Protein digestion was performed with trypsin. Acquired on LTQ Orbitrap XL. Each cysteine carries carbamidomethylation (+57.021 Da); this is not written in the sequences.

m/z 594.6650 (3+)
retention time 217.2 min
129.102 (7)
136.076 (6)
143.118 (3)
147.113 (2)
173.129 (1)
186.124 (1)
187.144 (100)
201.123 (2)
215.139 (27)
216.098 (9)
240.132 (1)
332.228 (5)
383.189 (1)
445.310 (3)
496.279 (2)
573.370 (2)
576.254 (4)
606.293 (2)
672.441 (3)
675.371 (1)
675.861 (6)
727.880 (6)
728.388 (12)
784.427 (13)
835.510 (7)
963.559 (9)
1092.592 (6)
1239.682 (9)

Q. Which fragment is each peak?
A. 147.11 y1 +K; 332.23 y3 +GK; 445.31 y4 +L; 573.37 y5 +Q; 672.44 y6 +V; 835.51 y7 +Y; 963.56 y8 +Q; 1092.59 y9 +E; 1239.68 y10 +F; 727.88 y12^2 +SQ; 784.43 y13^2 +L; 215.14 b2 +TL; 129.10 y1-H2O; 675.37 y11-H2O^2; 675.86 y11-NH3^2; 187.14 a2; 173.13 internal LS-CO; 186.12 internal GK; 201.12 internal LS; 216.10 internal SQ; 136.08 imm Y

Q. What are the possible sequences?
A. TLLSQFEQYVQLGKK [firm, 99%]

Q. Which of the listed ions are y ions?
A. y1, y3, y4, y5, y6, y7, y8, y9, y10, y12 and y13.